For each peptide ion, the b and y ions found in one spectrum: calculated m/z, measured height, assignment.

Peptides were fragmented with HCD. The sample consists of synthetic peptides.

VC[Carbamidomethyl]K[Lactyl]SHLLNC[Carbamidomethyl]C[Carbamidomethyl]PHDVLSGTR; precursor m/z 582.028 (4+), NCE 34
175.119 33 y1+
276.167 2 y2+
333.188 10 y3+
420.220 31 y4+
442.733 19 y8++
460.222 5 b3+
491.259 32 y9++
533.304 38 y5+
593.619 3 y15+++
598.269 4 b14+++
632.373 46 y6+
708.311 19 y12++
747.400 81 y7+
884.458 28 y8+
981.511 100 y9+
1415.615 10 y12+

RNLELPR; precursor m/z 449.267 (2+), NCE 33
175.119 61 y1+
257.143 1 b4++
271.151 6 b2+
272.172 24 y2+
313.685 1 b5++
384.235 12 b3+
385.256 48 y3+
513.278 100 b4+
626.362 77 b5+
627.382 35 y5+
723.415 12 b6+
741.425 66 y6+

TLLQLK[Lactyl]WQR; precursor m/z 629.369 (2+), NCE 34
175.119 75 y1+
215.139 89 b2+
303.178 17 y2+
328.223 10 b3+
456.282 9 b4+
489.257 47 y3+
569.366 3 b5+
689.373 65 y4+
802.457 95 y5+
930.516 100 y6+
1043.600 92 y7+

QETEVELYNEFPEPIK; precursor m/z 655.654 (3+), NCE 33
147.113 27 y1+
258.108 12 b2+
260.197 8 y2+
292.176 5 y5++
357.250 84 y3+
359.156 5 b3+
365.710 2 y6++
486.292 7 y4+
488.199 13 b4+
583.345 100 y5+
587.267 12 b5+
716.310 27 b6+
730.413 42 y6+
829.394 20 b7+
859.456 21 y7+
973.499 38 y8+
1136.562 15 y9+
1235.543 2 b10+
1249.646 6 y10+

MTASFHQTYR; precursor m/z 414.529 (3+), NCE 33
175.119 66 y1+
220.119 5 y3++
233.095 5 b2+
304.133 3 b3+
338.182 16 y2+
352.677 79 y5++
426.212 17 y6++
439.230 44 y3+
469.728 16 y7++
505.246 18 y8++
567.289 100 y4+
704.347 90 y5+
851.416 25 y6+
938.448 46 y7+
1009.485 5 y8+

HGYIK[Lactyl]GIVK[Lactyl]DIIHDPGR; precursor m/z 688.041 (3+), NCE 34
175.119 32 y1+
195.088 19 b2+
232.140 2 y2+
291.143 10 y5++
329.193 100 y3+
358.151 11 b3+
364.690 3 b6++
444.220 8 y4+
471.235 6 b4+
561.799 3 y9++
581.279 22 y5+
611.333 3 y10++
667.875 3 y11++
671.351 13 b5+
694.363 18 y6+
728.373 18 b6+
807.447 7 y7+
841.457 17 b7+
867.465 5 b14++
922.474 15 y8+
940.525 13 b8+
1122.590 9 y9+
1221.659 7 y10+
1255.668 12 b10+
1368.752 4 b11+
1391.764 4 y12+

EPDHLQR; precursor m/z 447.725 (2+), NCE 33
175.119 100 y1+
227.103 3 b2+
240.098 8 b4++
303.178 6 y2+
342.130 7 b3+
479.188 4 b4+
720.331 4 b6+

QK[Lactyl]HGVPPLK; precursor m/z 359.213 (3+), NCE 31
147.113 38 y1+
179.128 1 y3++
227.655 66 y4++
233.624 9 b3++
260.197 7 y2+
262.135 13 b4++
311.669 7 b5++
357.250 53 y3+
374.229 1 y7++
408.722 2 b7++
454.302 100 y4+
466.241 2 b3+
474.287 5 y8++
523.262 11 b4+
553.371 2 y5+
610.392 3 y6+
622.331 3 b5+
719.383 2 b6+
747.451 1 y7+

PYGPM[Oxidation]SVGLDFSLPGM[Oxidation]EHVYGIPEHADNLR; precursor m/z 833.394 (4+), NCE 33
175.119 14 y1+
261.123 3 b2+
288.203 3 y2+
318.145 4 b3+
363.188 22 y6++
402.246 19 y3+
415.198 2 b4+
476.236 46 y8++
517.273 9 y4+
562.233 15 b5+
588.310 20 y5+
642.820 4 y11++
649.265 5 b6+
650.976 29 y17+++
688.670 2 y18+++
725.369 19 y6+
748.333 14 b7+
760.884 9 y13++
805.355 12 b8+
825.405 4 y14++
854.411 7 y7+
918.439 12 b9+
927.434 8 y16++
951.464 82 y8+
974.434 2 b18++
975.960 100 y17++
1032.502 6 y18++
1033.466 36 b10+
1076.018 9 y19++
1105.500 2 b20++
1121.570 20 y10+
1149.552 5 y20++
1180.534 3 b11+
1207.066 4 y21++
1267.566 12 b12+
1284.633 36 y11+
1292.118 3 y23++
1380.650 3 b13+
1383.702 12 y12+
1520.760 5 y13+

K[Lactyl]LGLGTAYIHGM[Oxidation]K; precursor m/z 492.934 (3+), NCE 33
147.113 58 y1+
244.618 22 y4++
294.148 22 y2+
301.160 12 y5++
314.207 45 b2+
351.170 56 y3+
371.229 48 b3+
382.692 10 y6++
418.210 15 y7++
468.734 15 y8++
488.229 100 y4+
497.245 28 y9++
541.334 7 b5+
582.298 28 y11++
601.313 46 y5+
642.382 18 b6+
713.419 10 b7+
764.376 53 y6+
835.413 56 y7+
936.461 12 y8+
993.482 53 y9+
1163.588 8 y11+

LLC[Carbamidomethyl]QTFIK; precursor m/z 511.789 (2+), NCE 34
147.113 35 y1+
227.175 3 b2+
260.197 3 y2+
387.206 2 b3+
407.265 1 y3+
508.313 4 y4+
636.372 100 y5+
796.402 10 y6+
909.486 3 y7+

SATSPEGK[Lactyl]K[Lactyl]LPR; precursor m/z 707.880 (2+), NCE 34
159.076 14 b2+
175.119 7 y1+
260.124 9 b3+
272.172 24 y2+
347.156 1 b4+
385.256 9 y3+
421.758 1 y6++
444.209 1 b5+
486.280 1 y7++
534.806 56 y8++
573.251 1 b6+
578.322 7 y9++
585.372 12 y4+
630.273 1 b7+
664.364 6 y11++
785.488 6 y5+
830.389 1 b8+
842.509 37 y6+
971.552 20 y7+
1030.505 1 b9+
1068.605 100 y8+
1143.589 1 b10+
1155.637 20 y9+
1256.684 7 y10+